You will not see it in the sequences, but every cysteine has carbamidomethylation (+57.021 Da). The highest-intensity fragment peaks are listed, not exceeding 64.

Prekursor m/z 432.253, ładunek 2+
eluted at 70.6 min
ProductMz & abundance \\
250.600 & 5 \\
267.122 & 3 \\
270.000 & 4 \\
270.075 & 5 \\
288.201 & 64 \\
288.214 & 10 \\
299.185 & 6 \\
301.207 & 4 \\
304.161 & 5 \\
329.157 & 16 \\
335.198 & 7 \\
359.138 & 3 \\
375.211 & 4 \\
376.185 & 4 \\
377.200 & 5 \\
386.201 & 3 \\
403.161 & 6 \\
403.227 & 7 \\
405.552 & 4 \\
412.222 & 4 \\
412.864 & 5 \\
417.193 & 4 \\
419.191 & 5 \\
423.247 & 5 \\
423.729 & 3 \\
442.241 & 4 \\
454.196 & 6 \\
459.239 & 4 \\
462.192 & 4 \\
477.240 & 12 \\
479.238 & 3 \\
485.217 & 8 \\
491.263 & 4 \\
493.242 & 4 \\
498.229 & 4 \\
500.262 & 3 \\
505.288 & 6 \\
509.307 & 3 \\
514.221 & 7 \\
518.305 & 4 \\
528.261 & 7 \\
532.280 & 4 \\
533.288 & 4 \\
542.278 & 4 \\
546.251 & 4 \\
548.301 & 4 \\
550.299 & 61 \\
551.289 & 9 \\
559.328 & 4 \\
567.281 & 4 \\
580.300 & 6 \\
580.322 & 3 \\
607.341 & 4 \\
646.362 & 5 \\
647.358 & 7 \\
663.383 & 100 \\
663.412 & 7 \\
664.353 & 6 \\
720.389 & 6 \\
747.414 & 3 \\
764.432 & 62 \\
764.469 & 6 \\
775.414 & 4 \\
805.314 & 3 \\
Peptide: VTIFDIR 0.99
Chemical formula: C40H66N10O11
Monoisotopic mass: 862.4913 Da
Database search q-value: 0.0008
Precursor neutral mass: 862.491 Da
Stretches of unproven order: I6-R7
Peaks accounted for: 288.201 (y2); 403.227 (y3); 550.299 (y4); 663.383 (y5); 764.432 (y6); 386.201 (y3-NH3); 646.362 (y5-NH3); 423.247 (precursor-H2O++); 376.185 (internal IFD)

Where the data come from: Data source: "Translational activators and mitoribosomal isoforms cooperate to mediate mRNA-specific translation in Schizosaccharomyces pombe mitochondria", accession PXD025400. The sample analysed here came from Schizosaccharomyces pombe 927. The sample: material: mitochondria; extract: anti-cMyc immunoprecipitate. Digestion of the proteins employed trypsin. For these measurements the instrument was timsTOF Pro.